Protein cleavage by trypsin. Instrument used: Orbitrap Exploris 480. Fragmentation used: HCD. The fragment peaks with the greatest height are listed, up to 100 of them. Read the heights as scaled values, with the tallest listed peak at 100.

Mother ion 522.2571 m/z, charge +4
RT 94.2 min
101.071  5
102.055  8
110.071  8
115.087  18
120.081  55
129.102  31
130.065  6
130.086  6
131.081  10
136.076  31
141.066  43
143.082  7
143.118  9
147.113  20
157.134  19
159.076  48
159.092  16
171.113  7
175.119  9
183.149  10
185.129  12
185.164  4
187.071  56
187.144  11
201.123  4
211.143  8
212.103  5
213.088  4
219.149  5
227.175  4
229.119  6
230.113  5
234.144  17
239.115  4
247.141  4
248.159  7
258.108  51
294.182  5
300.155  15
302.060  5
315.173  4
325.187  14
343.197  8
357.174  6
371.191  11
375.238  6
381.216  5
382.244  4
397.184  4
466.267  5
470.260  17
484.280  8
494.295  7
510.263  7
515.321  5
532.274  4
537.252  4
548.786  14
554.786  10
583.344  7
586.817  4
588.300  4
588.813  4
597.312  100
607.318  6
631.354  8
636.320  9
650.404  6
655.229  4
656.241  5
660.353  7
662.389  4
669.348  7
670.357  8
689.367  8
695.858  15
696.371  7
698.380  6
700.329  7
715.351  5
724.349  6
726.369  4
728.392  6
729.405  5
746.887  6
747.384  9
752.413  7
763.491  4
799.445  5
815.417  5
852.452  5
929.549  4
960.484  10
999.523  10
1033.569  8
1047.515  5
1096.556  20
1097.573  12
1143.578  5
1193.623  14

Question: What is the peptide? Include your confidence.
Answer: ASTHIFSAYDDDLKFLSR
Probability correct: 90%
Lower-ranked matches: -

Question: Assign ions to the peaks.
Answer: y1 +R at 175.119; y3 +LS at 375.238; y5 +KF at 650.404; y6 +L at 763.491; y6^2 at 382.244; y9^2 +DDD at 554.786; y10^2 +Y at 636.320; y12^2 +SA at 715.351; b2 +AS at 159.076; b4 +TH at 397.184; b5 +I at 510.263; b8 +FSA at 815.417; b2-H2O at 141.066; b7-H2O at 726.369; a2 at 131.081; H immonium at 110.071; F immonium at 120.081; Y immonium at 136.076
Likely also present: VALDAILAASQPHHFPAVTK (4+, m/z 522.29): y1 at 147.113; b2 at 171.113; y2 at 248.159; b5 at 470.260; y5 at 515.321; b6 at 583.344; y6 at 662.389; y7 at 799.445